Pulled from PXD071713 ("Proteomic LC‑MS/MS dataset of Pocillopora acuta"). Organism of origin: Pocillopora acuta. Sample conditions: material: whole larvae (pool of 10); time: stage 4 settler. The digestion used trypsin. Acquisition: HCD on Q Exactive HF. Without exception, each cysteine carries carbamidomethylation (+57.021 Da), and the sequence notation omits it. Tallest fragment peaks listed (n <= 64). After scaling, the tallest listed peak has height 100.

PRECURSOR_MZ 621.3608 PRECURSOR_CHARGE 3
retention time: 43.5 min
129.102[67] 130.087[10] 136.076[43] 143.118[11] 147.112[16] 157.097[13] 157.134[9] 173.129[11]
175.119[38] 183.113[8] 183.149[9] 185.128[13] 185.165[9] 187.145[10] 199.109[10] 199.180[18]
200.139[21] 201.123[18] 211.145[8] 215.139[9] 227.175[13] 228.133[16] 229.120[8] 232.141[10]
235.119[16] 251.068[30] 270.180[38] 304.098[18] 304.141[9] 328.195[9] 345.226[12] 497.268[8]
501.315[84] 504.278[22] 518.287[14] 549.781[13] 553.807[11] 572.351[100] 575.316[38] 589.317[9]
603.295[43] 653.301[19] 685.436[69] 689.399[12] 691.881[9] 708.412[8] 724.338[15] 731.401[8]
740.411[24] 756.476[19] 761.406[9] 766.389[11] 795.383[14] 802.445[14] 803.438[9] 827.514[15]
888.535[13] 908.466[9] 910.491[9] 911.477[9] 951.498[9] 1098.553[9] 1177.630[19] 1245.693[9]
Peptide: GVIIPHSALM[+15.9949]AAIAGVIGR, confident, 99%
Molecular formula: C83H144N24O22S
Error: -0.1 ppm
Backbone bonds with an ion: 14 of 18
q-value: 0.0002
Neutral mass: 1861.061 Da
Order taken from the database: G1-V2, S7-L9, G15-V16
Ion assignments:
129.102[67](a2) 130.087[10](?) 136.076[43](?) 143.118[11](?) 147.112[16](?) 157.097[13](b2) 157.134[9](AL-CO internal) 173.129[11](?)
175.119[38](y1) 183.113[8](?) 183.149[9](IP-CO internal) 185.128[13](AL internal) 185.165[9](?) 187.145[10](?) 199.109[10](?) 199.180[18](II-CO internal)
200.139[21](?) 201.123[18](?) 211.145[8](IP internal) 215.139[9](?) 227.175[13](II internal) 228.133[16](AGV internal) 229.120[8](?) 232.141[10](y2)
235.119[16](PH internal) 251.068[30](?) 270.180[38](b3) 304.098[18](?) 304.141[9](?) 328.195[9](y3-NH3) 345.226[12](y3) 497.268[8](?)
501.315[84](y5) 504.278[22](?) 518.287[14](b10 2+) 549.781[13](?) 553.807[11](b11 2+) 572.351[100](y6) 575.316[38](?) 589.317[9](b12 2+)
603.295[43](?) 653.301[19](?) 685.436[69](y7) 689.399[12](?) 691.881[9](y14 2+) 708.412[8](y15-CH4SO 2+) 724.338[15](?) 731.401[8](y15-H2O 2+)
740.411[24](y15 2+) 756.476[19](y8) 761.406[9](?) 766.389[11](?) 795.383[14](?) 802.445[14](?) 803.438[9](?) 827.514[15](y9)
888.535[13](b9) 908.466[9](?) 910.491[9](?) 911.477[9](?) 951.498[9](?) 1098.553[9](?) 1177.630[19](b12) 1245.693[9](y13)